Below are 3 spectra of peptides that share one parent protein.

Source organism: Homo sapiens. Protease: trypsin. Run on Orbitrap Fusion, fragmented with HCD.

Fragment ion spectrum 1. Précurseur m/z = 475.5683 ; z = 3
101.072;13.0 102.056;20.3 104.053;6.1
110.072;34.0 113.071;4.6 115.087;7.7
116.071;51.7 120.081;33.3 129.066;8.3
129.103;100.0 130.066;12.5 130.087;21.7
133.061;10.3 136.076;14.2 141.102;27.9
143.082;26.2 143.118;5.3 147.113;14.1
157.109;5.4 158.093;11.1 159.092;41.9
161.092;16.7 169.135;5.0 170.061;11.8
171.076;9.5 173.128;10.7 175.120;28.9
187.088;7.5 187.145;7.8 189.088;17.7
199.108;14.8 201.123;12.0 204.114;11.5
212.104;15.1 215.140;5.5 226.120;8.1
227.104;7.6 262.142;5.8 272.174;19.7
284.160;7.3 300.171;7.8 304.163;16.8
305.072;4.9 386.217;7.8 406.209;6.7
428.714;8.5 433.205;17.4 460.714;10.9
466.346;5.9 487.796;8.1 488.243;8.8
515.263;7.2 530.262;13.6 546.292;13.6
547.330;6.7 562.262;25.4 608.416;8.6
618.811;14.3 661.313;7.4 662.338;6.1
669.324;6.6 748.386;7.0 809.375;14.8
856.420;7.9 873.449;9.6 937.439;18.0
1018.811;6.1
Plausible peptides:
1. STLWQEEM[+15.9949]RTK, very high
Peak annotations:
imm. Q 101.072
imm. E 102.056
imm. M 104.053
y2-NH3^2 116.071
y1-H2O 129.103
y1-NH3 130.087
y1 147.113
imm. W 159.092
a2 161.092
b2-H2O 171.076
b2 189.088
b3-H2O 284.160
y7-NH3^2 460.714
b4 488.243
y8-CH4SO^2 530.262
y8^2 562.262
y9^2 618.811
y5-H2O 662.338
y10^2 669.324
y6 809.375
y7 937.439

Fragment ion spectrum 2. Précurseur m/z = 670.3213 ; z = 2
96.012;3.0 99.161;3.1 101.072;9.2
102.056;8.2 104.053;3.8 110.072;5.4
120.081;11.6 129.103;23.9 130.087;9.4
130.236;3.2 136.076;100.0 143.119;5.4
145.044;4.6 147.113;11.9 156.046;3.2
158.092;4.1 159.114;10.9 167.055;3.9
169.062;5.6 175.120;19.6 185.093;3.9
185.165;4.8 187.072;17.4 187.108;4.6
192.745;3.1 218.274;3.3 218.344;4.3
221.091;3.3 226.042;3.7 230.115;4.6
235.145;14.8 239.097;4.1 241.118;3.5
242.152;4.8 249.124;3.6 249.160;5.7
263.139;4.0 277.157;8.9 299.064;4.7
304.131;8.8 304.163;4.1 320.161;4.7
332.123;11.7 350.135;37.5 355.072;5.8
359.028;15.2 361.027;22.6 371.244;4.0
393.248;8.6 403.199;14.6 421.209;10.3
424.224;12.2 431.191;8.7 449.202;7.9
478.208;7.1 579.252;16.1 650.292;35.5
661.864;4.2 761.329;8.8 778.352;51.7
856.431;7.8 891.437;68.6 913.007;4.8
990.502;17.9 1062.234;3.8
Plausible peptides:
1. EGYVLQATC[+71.0371]ER, very high
Peak annotations:
imm. Q 101.072
a1 102.056
imm. Y 136.076
y1-NH3 158.092
b2-H2O 169.062
y1 175.120
b2 187.072
GY internal 221.091
YV-CO internal 235.145
LQ internal 242.152
YV internal 263.139
y2 304.163
GYV internal 320.161
b3-H2O 332.123
b3 350.135
a4 421.209
b4-H2O 431.191
b4 449.202
y3 478.208
y4 579.252
y5 650.292
y6-NH3 761.329
y6 778.352
y7 891.437
y8 990.502

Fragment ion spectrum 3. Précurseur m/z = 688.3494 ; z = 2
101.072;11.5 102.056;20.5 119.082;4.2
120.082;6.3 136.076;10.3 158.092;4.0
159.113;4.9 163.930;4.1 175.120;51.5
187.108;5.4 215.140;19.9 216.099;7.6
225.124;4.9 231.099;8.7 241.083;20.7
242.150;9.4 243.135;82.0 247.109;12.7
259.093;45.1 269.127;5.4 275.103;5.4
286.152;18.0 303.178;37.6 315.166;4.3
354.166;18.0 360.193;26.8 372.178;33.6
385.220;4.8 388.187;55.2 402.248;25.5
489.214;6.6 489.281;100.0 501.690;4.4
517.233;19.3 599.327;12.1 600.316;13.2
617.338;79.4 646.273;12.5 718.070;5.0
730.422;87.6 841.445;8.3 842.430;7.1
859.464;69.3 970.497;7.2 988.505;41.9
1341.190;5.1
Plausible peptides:
1. [-17.0265]-QYLEELQSVQR, very high
Peak annotations:
imm. Q 101.072
imm. E 102.056
imm. Y 136.076
y1-NH3 158.092
SV-CO internal 159.113
y1 175.120
SV internal 187.108
LE-CO internal 215.140
QS internal 216.099
LE-H2O internal 225.124
EE-CO internal 231.099
EE-H2O internal 241.083
LQ internal 242.150
LE internal 243.135
a2 247.109
EE internal 259.093
b2 275.103
y2-NH3 286.152
y2 303.178
QSV internal 315.166
LEE-H2O internal 354.166
a3 360.193
LEE internal 372.178
y3-NH3 385.220
b3 388.187
y3 402.248
y4 489.281
b4 517.233
y5-H2O 599.327
y5-NH3 600.316
y5 617.338
b5 646.273
y6 730.422
y7 859.464
y8-H2O 970.497
y8 988.505

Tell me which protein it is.
Myosin phosphatase Rho-interacting protein (MPRIP, Q6WCQ1).

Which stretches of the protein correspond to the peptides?
STLWQEEMRTK (201-211), EGYVLQATCER (716-726), QYLEELQSVQR (808-818).

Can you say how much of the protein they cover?
Coverage by residue: 33 of 1025 (3%).